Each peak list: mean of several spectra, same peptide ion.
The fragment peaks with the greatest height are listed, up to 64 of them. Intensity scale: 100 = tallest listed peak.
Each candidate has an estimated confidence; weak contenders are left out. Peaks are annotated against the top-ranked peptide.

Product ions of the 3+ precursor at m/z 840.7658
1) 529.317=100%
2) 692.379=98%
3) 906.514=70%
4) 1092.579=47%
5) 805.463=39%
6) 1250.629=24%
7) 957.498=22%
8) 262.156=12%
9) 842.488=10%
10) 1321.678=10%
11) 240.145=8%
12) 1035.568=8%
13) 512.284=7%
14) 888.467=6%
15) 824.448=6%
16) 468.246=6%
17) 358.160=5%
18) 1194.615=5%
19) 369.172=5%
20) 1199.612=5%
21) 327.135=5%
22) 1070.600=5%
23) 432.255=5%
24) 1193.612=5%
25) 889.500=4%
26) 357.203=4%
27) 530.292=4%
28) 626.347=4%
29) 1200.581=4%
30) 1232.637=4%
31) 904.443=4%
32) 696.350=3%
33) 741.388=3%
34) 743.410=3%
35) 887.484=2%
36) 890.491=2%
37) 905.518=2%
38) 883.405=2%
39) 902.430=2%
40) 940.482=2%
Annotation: b2-H2O at 240.15, y2 at 262.16, b3 at 357.20, int DLE at 358.16, y4 at 432.26, b4-H2O at 468.25, y5-NH3 at 512.28, y5 at 529.32, y6 at 692.38, b7 at 743.41, y7 at 805.46, b8-H2O at 824.45, b8 at 842.49, y8-H2O at 888.47, y8-NH3 at 889.50, y8-NH3 13C at 890.49, y8 at 906.51, b9-NH3 at 940.48, b9 at 957.50, y9 at 1035.57, b10 at 1070.60, y10 at 1092.58, y11 at 1193.61, y11 13C at 1194.62, b11 at 1199.61, y12-H2O at 1232.64, y12 at 1250.63, y13 at 1321.68
Peptide candidates:
1) EKVEASVVDLEAGTGETLYPGISR: 99%
Chemical formula: C109H178N28O40
Theoretical neutral mass: 2519.2755 Da
Matched intensity: 93%
Bonds covered: 16 of 23
Order taken from the database: E1-V3, E4-V7, G21-I22, S23-R24

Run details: The sample originates from Zea mays. Ions fragmented via CID.